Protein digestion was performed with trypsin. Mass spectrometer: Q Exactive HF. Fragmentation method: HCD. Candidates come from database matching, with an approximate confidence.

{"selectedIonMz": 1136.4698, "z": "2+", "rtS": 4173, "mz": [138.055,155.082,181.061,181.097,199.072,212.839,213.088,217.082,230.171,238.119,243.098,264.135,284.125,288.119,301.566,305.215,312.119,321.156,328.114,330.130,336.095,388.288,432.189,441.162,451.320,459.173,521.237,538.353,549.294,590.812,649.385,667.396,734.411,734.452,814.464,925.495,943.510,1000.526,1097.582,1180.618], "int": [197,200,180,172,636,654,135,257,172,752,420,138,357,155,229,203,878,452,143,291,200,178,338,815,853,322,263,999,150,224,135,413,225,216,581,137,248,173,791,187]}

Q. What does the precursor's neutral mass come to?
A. Result 2270.925 Da; calc: (m/z − 1.00728) × 2.

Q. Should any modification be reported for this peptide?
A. Yes. What should be reported: acetylation on the N-terminus, phosphorylation on T7, phosphorylation on T10 and a TMTpro tag on K17.

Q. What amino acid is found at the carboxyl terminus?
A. K, lysine.

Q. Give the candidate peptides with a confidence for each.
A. [+42.0106]-AESEAET[+79.9663]PGT[+79.9663]PGEFESK[+304.2071]
How sure: 99%

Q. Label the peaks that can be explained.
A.
m/z 155.082: internal PG
m/z 199.072: internal ES-H2O
m/z 217.082: internal ES
m/z 243.098: b2
m/z 284.125: internal PGE
m/z 288.119: internal SEA
m/z 305.215: intact tag
m/z 312.119: b3-H2O
m/z 330.130: b3
m/z 336.095: internal T[+79.9663]PG
m/z 441.162: b4-H2O
m/z 451.320: y1
m/z 459.173: b4
m/z 538.353: y2
m/z 590.812: y8-H3PO4(2+)
m/z 649.385: y3-H2O
m/z 667.396: y3
m/z 814.464: y4
m/z 925.495: y5-H2O
m/z 943.510: y5
m/z 1000.526: y6
m/z 1097.582: y7
m/z 1180.618: y8-H3PO4

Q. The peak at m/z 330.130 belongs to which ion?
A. That's b3 at m/z 330.130, in other words the first 3 residues (AES), charge 1+.